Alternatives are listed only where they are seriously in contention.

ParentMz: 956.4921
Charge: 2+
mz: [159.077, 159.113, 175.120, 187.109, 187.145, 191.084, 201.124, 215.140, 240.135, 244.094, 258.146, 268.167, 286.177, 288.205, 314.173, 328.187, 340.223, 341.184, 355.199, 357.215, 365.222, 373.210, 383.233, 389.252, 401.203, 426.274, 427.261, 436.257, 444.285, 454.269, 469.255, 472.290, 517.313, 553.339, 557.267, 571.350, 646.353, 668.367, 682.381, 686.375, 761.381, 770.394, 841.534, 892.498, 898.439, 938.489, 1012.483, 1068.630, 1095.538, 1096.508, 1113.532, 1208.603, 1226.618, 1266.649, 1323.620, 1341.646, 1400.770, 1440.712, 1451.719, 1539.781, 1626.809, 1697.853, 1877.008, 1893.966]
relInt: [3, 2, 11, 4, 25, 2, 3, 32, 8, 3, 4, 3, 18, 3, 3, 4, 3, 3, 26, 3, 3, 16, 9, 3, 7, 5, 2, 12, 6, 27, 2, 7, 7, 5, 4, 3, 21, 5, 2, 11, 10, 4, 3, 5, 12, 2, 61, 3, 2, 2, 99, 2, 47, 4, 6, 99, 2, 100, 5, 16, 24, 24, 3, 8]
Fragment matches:
internal AS	159.077
internal SV-CO	159.113
y1+	175.120
internal SV	187.109
a2+	187.145
b2+	215.140
internal ASV-H2O	240.135
internal ASV	258.146
b3-H2O+	268.167
b3+	286.177
y2+	288.205
internal VVD	314.173
internal VDI	328.187
b4-H2O+	355.199
internal ASVV	357.215
b4+	373.210
y3+	389.252
internal SVVD	401.203
b5-H2O+	454.269
y4+	517.313
b6-H2O+	553.339
y10++	557.267
b6+	571.350
y5+	646.353
b7-H2O+	668.367
b7+	686.375
y6+	761.381
y14++	770.394
y7+	898.439
y9+	1012.483
y10-NH3+	1096.508
y10+	1113.532
y11-H2O+	1208.603
y11+	1226.618
y12+	1341.646
y13+	1440.712
y14+	1539.781
y15+	1626.809
y16+	1697.853
Peptide: TLASVVDITGGHDEQTLR (very strong)
Modifications: none
Precursor error: -0.1 ppm
Cleavages seen: 15 of 17
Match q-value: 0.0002
Source protein: Lysine--tRNA ligase (lysS, A0ABY3Z3N2)
Location: 423-440
Taxon: Streptomyces rimosus

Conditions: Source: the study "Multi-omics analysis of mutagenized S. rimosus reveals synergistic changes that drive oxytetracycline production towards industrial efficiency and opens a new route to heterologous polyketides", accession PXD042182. The specimen is from Streptomyces rimosus subsp. rimosus. Peptides were generated by digestion with trypsin. Measurements were performed with Q Exactive HF as the instrument. Processing: isotope clusters collapsed and converted to charge 1; other peaks left as measured.